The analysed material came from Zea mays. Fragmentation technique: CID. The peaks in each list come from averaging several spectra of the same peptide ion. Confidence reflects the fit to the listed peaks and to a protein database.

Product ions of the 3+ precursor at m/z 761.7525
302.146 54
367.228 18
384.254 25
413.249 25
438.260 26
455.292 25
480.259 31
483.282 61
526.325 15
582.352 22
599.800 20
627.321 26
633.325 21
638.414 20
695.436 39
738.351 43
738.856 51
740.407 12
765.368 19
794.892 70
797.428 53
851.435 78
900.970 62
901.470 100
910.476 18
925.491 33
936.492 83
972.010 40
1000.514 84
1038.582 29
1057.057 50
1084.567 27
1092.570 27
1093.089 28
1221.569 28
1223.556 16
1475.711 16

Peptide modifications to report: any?
Yes; carbamidomethylation on C12.

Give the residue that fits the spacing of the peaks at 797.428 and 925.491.
The two peaks differ by 128.063; this matches glutamine (Q), residue mass 128.059.

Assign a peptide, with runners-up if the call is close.
VALGAAVILNYC(+57.02)LQGLFHPAR
Certainty: 0.99

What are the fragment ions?
901.470 (y15++ M+1); 1000.514 (y18++); 936.492 (y16++); 851.435 (y14++); 794.892 (y13++); 900.970 (y15++); 483.282 (b6+); 797.428 (y7+); 738.856 (y12++ M+1); 1057.057 (y19++); 738.351 (y12++); 972.010 (y17++); 695.436 (b8+); 925.491 (y8+); 480.259 (y4+); 1038.582 (y9+); 1093.089 (y20++ M+1); 1092.570 (y20++); 627.321 (y5+); 455.292 (a6+); 582.352 (b7+); 599.800 (y10++); 1475.711 (y12+); 740.407 (y6+)

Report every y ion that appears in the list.
y4, y5, y6, y7, y8, y9, y10, y12, y13, y14, y15, y16, y17, y18, y19 and y20.

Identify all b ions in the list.
b6, b7 and b8.

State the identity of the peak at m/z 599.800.
Peak m/z 599.800 -> y10++: the last 10 residues (CLQGLFHPAR), charge 2+.